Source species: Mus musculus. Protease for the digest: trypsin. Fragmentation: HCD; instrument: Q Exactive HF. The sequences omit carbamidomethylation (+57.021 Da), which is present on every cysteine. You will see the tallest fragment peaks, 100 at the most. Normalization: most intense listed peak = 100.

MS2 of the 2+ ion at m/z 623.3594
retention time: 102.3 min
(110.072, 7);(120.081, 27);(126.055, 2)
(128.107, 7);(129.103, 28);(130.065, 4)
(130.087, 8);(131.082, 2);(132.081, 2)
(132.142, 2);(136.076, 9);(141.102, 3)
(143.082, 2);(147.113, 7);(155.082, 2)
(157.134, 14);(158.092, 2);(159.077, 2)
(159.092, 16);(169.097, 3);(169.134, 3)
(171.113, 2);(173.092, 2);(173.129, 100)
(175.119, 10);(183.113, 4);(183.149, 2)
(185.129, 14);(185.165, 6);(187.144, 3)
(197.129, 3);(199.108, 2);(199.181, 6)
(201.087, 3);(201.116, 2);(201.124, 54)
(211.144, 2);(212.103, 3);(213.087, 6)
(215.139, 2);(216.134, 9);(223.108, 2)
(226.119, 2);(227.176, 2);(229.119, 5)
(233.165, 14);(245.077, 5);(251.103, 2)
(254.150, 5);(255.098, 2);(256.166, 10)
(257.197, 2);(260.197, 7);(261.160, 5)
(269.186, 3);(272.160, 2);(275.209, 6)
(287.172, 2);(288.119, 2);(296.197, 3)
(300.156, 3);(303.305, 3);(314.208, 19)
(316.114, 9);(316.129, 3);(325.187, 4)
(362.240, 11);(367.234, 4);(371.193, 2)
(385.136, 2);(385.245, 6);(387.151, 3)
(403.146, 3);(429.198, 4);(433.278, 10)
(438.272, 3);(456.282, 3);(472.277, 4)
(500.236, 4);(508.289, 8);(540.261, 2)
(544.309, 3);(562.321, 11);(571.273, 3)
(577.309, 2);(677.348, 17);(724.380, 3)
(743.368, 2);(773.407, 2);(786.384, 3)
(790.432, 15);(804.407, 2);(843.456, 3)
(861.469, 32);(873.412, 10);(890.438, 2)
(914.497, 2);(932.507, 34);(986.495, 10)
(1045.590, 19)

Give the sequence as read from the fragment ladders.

The precursor at m/z 623.3594, charge 2+, has a neutral mass of 1244.704 Da.

y series from the C-terminal end, starting value H2O + H+ (19.018):
y1 147.113: +128.095 = K
y2 275.209: +128.096 = K
y3 362.240: +87.031 = S
y4 433.278: +71.038 = A
y5 562.321: +129.043 = E
y6 677.348: +115.027 = D
y7 790.432: +113.084 = L/I
y8 861.469: +71.037 = A
y9 932.507: +71.038 = A
y10 1045.590: +113.083 = L/I
Between the last y ion and the whole peptide (MH+): 200.12 = possibly L/I + S, or T + V (order not shown)

b fragments, read from the N-terminus, starting with one proton (1.007):
b2 201.124: +200.117 = possibly L/I + S, or T + V (order not shown)
b3 314.208: +113.084 = L/I
b4 385.245: +71.037 = A
b5 456.282: +71.037 = A

Result: [200.117]LAALDEASKK, incomplete where a mass is shown. Read L as L or I.

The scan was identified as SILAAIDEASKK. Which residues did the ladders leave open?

Gap 200.117 -> SI (200.116)
Whole peptide: calculated 1244.698 Da, measured 1244.704.

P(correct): 99%
Peak assignments:
129.10  y1-H2O
130.09  y1-NH3
131.08  int. AS-CO
143.08  int. AA
147.11  y1
157.13  int. LA-CO
159.08  int. AS
173.09  int. EA-CO
173.13  a2
183.11  b2-H2O
185.13  int. LA
199.18  int. IL-CO
201.09  int. EA
201.12  b2
216.13  int. SK
227.18  int. IL
229.12  int. ID
245.08  int. DE
256.17  int. LAA
257.20  y2-H2O
275.21  y2
287.17  int. ASK
288.12  int. EAS
296.20  b3-H2O
300.16  int. AID
314.21  b3
316.11  int. DEA
362.24  y3
367.23  b4-H2O
371.19  int. AAID
385.25  b4
403.15  int. DEAS
429.20  int. AIDE
433.28  y4
438.27  b5-H2O
456.28  b5
544.31  y5-H2O
562.32  y5
677.35  y6
773.41  y7-NH3
790.43  y7
843.46  y8-H2O
861.47  y8
914.50  y9-H2O
932.51  y9
1045.59  y10